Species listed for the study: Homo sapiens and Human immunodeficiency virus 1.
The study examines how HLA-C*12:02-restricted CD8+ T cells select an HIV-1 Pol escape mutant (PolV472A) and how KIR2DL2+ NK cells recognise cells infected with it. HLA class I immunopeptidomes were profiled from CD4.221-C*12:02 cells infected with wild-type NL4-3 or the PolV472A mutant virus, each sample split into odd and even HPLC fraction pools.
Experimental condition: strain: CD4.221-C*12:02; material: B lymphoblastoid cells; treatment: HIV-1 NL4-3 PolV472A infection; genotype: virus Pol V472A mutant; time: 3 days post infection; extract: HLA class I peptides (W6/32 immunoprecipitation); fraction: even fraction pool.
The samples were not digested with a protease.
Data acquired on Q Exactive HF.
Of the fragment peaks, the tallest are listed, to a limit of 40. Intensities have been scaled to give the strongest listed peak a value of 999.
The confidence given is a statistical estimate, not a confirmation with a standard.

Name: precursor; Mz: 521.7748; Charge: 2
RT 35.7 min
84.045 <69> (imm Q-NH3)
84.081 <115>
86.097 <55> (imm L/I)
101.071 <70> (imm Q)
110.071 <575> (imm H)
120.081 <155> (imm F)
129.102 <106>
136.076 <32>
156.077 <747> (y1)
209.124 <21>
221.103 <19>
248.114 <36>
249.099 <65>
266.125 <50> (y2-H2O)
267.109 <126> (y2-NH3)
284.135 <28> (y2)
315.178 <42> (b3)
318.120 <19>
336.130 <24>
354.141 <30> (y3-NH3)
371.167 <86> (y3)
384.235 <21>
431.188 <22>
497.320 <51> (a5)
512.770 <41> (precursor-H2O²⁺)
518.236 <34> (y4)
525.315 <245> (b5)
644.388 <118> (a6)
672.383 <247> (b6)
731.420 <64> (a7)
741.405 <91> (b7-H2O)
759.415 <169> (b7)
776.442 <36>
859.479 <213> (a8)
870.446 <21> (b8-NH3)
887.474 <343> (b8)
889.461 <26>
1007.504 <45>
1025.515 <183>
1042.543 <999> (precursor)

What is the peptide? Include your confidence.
{"RASPLFSQH": "very high, 99%"}

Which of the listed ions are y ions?
y1, y2, y3 and y4.

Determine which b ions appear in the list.
b3, b5, b6, b7 and b8.

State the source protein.
Pre-rRNA-processing protein TSR1 homolog (TSR1, Q2NL82, Homo sapiens), residues 624 to 632.

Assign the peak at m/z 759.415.
Ion b7 is the peak at m/z 759.415: the first 7 residues (RASPLFS), charge 1+.